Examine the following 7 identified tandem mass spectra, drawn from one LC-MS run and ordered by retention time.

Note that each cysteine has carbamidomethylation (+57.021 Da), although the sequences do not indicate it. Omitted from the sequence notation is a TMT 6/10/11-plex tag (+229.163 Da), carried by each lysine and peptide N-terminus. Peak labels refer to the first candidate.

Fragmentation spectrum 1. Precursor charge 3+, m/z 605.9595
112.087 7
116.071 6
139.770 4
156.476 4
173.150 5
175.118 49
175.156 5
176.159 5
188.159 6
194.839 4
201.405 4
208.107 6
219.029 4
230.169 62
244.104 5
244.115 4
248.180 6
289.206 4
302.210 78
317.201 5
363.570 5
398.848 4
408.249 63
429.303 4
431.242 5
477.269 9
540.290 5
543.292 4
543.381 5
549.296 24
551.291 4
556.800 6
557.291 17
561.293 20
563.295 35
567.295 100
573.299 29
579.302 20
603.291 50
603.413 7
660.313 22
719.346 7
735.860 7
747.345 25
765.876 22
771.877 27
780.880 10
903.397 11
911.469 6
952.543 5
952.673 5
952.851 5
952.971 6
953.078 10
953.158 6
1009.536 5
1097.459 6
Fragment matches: 175.118: y(1) +R | 603.413: y(3) +AK | 302.210: y(3)^2+ | 408.249: y(5)^2+ +PD | 317.201: b(1) +S | 431.242: b(3) +GG | 603.291: b(5) +GD | 660.313: b(6) +G | 747.345: b(7) +S | 903.397: b(9)-H3PO4 | 289.206: a(1) | 719.346: a(7) | 573.299: parent-H3PO4^3+ | 112.087: immonium R-NH3 | 230.169: tag ion
Sequence: SGGGDGSSS[+79.9663]PDAKR, highly likely; else SGGGDGSS[+79.9663]SPDAKR, less likely
Formula: C64[13C]8H121N20[15N]2O30P | Intensity explained: 48% | Backbone bonds with an ion: 8 of 13

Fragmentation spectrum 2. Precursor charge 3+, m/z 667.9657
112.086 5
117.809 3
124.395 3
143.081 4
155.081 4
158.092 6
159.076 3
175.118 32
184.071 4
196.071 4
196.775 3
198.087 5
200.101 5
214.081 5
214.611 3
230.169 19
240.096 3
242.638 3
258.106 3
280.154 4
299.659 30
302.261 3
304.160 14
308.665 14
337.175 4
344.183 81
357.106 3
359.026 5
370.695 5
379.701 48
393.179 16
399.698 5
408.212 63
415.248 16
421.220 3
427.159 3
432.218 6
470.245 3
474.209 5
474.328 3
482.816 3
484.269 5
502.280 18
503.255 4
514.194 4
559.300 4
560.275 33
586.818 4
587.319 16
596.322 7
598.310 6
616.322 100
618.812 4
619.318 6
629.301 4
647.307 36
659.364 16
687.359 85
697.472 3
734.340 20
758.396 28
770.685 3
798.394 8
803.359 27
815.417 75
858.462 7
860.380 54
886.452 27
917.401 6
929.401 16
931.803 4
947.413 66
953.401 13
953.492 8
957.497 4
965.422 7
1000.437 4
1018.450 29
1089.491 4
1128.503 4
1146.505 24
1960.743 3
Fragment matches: 175.118: y(1) +R | 304.160: y(2) +E | 432.218: y(3) +Q | 503.255: y(4) +A | 560.275: y(5) +G | 647.307: y(6) +S | 734.340: y(7) +S | 415.248: b(2) +NA | 502.280: b(3) +S | 616.322: b(4) +N | 687.359: b(5) +A | 758.396: b(6) +A | 815.417: b(7) +G | 886.452: b(8) +A | 957.497: b(9) +A | 158.092: y(1)-NH3 | 629.301: y(6)-H2O | 803.359: y(8)-H3PO4 | 860.380: y(9)-H3PO4 | 947.413: y(10)-H3PO4 | 474.209: y(10)-H3PO4^2+ | 514.194: y(10)-H2O^2+ | 1018.450: y(11)-H3PO4 | 1089.491: y(12)-H3PO4 | 1146.505: y(13)-H3PO4 | 484.269: b(3)-H2O | 598.310: b(4)-H2O | 798.394: b(7)-NH3 | 659.364: a(5) | 858.462: a(8) | 143.081: int AA | 159.076: int AS | 200.101: int AQ | 240.096: int QE-H2O | 258.106: int QE | 112.086: immonium R-NH3 | 230.169: tag ion
Sequence: NASNAAGAASGS[+79.9663]SSGAQER, highly likely
Formula: C71[13C]4H126N26[15N]O35P | Intensity explained: 64% | Backbone bonds with an ion: 15 of 18

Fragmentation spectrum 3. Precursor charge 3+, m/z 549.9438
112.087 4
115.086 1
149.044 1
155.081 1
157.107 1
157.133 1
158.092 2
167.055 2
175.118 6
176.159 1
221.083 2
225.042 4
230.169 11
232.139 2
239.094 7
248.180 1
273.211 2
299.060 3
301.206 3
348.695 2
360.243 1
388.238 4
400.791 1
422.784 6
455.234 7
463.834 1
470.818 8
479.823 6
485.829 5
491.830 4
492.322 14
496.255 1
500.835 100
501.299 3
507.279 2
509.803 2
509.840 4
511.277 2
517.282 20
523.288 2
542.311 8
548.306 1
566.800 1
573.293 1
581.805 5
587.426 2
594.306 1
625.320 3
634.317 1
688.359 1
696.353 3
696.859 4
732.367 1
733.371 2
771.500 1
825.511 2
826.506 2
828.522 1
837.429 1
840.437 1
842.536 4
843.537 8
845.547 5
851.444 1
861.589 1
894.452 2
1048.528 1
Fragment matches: 175.118: y(1) +R | 232.139: y(2) +G | 301.206: b(1) +A | 388.238: b(2) +S | 542.311: b(4) +PG | 840.437: b(8) | 548.306: b(10)^2+ +VR | 157.107: y(1)-H2O | 158.092: y(1)-NH3 | 455.234: y(5)-H3PO4 | 581.805: y(13)-H3PO4^2+ | 625.320: y(14)-H3PO4^2+ | 688.359: b(14)-H3PO4^2+ | 273.211: a(1) | 360.243: a(2) | 517.282: parent-H3PO4^3+ | 112.087: immonium R-NH3 | 230.169: tag ion
Sequence: ASPGPGGSVRPGS[+79.9663]GR, almost certain
Formula: C62[13C]4H112N22[15N]O24P | Intensity explained: 26% | Backbone bonds with an ion: 7 of 14

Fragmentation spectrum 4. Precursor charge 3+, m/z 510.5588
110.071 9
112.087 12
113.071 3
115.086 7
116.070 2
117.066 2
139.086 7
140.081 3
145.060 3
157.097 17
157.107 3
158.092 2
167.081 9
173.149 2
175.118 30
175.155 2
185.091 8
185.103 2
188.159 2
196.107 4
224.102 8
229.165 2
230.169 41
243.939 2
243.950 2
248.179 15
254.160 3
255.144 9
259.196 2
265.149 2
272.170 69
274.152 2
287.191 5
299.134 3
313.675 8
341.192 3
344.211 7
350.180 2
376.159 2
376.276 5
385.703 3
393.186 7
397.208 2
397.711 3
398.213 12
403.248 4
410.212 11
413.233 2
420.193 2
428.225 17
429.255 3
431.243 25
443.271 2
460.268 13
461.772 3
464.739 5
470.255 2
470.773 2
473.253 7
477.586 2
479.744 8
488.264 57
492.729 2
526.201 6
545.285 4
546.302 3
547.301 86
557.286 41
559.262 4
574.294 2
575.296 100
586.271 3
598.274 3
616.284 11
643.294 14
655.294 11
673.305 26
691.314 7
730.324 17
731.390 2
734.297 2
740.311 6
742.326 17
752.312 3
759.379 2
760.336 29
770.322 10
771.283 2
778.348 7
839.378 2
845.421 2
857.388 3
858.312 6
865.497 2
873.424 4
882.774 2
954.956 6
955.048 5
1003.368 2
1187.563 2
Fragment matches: 175.118: y(1) +R | 272.170: y(2) +P | 526.201: y(4) +SS[+79.9663] | 771.283: y(7) +GGM | 858.312: y(8) +S | 287.191: b(1) +G | 344.211: b(2) +G | 431.243: b(3) +S | 488.264: b(4) +G | 575.296: b(5) +S | 759.379: b(7) +PS | 873.424: b(9) +GG | 157.107: y(1)-H2O | 158.092: y(1)-NH3 | 254.160: y(2)-H2O | 255.144: y(2)-NH3 | 341.192: y(3)-H3PO4 | 428.225: y(4)-H3PO4 | 559.262: y(5)-H3PO4 | 616.284: y(6)-H3PO4 | 673.305: y(7)-H3PO4 | 760.336: y(8)-H3PO4 | 857.388: y(9)-H3PO4 | 413.233: b(3)-H2O | 470.255: b(4)-H2O | 557.286: b(5)-H2O | 259.196: a(1) | 403.248: a(3) | 460.268: a(4) | 547.301: a(5) | 731.390: a(7) | 117.066: int GS-CO | 145.060: int GS | 157.097: int SP-CO | 167.081: int SP-H2O | 185.091: int SP | 299.134: int PSGG | 112.087: immonium R-NH3 | 230.169: tag ion
Sequence: GGSGSPSGGMSS[+79.9663]PR, highly likely
Formula: C54[13C]4H98N18[15N]O25PS | Intensity explained: 69% | Backbone bonds with an ion: 11 of 13

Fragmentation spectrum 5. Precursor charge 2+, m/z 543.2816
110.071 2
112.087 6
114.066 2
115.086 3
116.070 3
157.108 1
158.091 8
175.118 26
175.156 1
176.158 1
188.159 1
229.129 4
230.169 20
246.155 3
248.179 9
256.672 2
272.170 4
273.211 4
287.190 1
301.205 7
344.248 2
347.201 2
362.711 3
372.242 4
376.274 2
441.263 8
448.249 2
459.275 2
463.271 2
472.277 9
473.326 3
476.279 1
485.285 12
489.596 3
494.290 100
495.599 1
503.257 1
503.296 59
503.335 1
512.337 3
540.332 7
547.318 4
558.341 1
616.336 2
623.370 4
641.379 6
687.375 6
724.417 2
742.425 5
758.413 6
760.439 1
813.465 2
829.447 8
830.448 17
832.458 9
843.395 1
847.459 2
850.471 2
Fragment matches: 175.118: y(1) +R | 246.155: y(2) +A | 347.201: y(3) +T | 448.249: y(4) +T | 547.318: y(5) +V | 301.205: b(1) +A | 372.242: b(2) +A | 157.108: y(1)-H2O | 158.091: y(1)-NH3 | 229.129: y(2)-NH3 | 616.336: y(6)-H3PO4 | 687.375: y(7)-H3PO4 | 441.263: b(3)-H3PO4 | 540.332: b(4)-H3PO4 | 641.379: b(5)-H3PO4 | 742.425: b(6)-H3PO4 | 813.465: b(7)-H3PO4 | 273.211: a(1) | 344.248: a(2) | 494.290: parent-H3PO4^2+ | 112.087: immonium R-NH3 | 230.169: tag ion
Sequence: AAS[+79.9663]VTTAR, highly likely
Formula: C39[13C]4H78N12[15N]O17P | Intensity explained: 55% | Backbone bonds with an ion: 7 of 7

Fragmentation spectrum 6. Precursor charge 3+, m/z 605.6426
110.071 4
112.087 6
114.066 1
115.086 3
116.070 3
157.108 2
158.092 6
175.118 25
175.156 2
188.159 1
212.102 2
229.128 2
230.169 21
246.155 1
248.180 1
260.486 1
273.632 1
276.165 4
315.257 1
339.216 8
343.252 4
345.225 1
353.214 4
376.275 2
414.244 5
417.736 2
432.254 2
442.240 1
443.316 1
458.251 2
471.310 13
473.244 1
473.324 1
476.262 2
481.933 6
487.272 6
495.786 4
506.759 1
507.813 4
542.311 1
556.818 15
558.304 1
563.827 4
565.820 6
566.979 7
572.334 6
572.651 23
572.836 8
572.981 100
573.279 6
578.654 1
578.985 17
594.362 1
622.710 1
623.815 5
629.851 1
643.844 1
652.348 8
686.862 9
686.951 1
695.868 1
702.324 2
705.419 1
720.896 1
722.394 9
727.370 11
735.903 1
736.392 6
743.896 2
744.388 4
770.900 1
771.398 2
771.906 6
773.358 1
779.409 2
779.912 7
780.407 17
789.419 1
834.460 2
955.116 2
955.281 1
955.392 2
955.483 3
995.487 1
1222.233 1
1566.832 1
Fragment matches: 175.118: y(1) +R | 246.155: y(2) +A | 345.225: y(3) +V | 343.252: b(1) +L | 471.310: b(2) +Q | 705.419: b(4) +PH | 353.214: b(4)^2+ | 834.460: b(5) +E | 417.736: b(5)^2+ | 495.786: b(6)^2+ +R | 652.348: b(9)^2+ +PTD | 157.108: y(1)-H2O | 158.092: y(1)-NH3 | 229.128: y(2)-NH3 | 414.244: y(4)-H3PO4 | 727.370: y(7)-H3PO4 | 442.240: y(8)-H3PO4^2+ | 506.759: y(9)-H3PO4^2+ | 623.815: y(11)-H3PO4^2+ | 487.272: b(6)-NH3^2+ | 686.862: b(10)-H3PO4^2+ | 736.392: b(11)-H3PO4^2+ | 771.906: b(12)-H3PO4^2+ | 315.257: a(1) | 443.316: a(2) | 572.981: parent-H3PO4^3+ | 110.071: immonium H | 112.087: immonium R-NH3 | 230.169: tag ion
Sequence: LQPHERPTDS[+79.9663]VAR, highly likely; else LQPHERPT[+79.9663]DSVAR, less likely
Formula: C71[13C]4H125N23[15N]O26P | Intensity explained: 55% | Backbone bonds with an ion: 9 of 12

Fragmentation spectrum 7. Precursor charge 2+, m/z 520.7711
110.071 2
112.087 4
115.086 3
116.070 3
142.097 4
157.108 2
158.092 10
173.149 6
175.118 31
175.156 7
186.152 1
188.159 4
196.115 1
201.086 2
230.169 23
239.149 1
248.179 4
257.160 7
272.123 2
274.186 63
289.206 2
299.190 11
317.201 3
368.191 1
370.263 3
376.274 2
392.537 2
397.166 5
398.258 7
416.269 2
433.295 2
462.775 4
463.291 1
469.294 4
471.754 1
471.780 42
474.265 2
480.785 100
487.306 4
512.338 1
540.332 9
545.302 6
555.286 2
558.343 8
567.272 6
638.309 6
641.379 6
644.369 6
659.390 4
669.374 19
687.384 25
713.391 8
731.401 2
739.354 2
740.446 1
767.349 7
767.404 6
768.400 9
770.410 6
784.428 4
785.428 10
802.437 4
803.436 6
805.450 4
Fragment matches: 175.118: y(1) +R | 274.186: y(2) +V | 474.265: y(4) +AE | 545.302: y(5) +A | 644.369: y(6) +V | 397.166: b(1) +S[+79.9663] | 567.272: b(3) +VA | 638.309: b(4) +A | 767.349: b(5) +E | 157.108: y(1)-H2O | 158.092: y(1)-NH3 | 257.160: y(2)-NH3 | 398.258: b(2)-H3PO4 | 469.294: b(3)-H3PO4 | 540.332: b(4)-H3PO4 | 669.374: b(5)-H3PO4 | 739.354: a(5) | 471.780: parent-H3PO4^2+ | 201.086: int AE | 272.123: int AAE | 112.087: immonium R-NH3 | 230.169: tag ion
Sequence: S[+79.9663]VAAEVR, almost certain
Formula: C38[13C]4H75N11[15N]O16P | Intensity explained: 48% | Backbone bonds with an ion: 6 of 6

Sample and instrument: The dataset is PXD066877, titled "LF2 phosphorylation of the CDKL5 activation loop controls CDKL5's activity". Taxon: Chlamydomonas reinhardtii. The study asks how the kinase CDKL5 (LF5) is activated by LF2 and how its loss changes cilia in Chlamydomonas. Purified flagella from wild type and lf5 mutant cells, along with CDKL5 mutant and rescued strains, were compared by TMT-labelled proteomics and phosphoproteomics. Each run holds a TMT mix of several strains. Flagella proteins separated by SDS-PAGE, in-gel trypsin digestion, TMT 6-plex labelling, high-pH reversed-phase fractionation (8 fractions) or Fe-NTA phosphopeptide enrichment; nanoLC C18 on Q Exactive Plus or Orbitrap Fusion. Conditions of this sample: method: TMT 6-plex, Q Exactive Plus. The digesting enzyme was trypsin. Fragmentation used: HCD.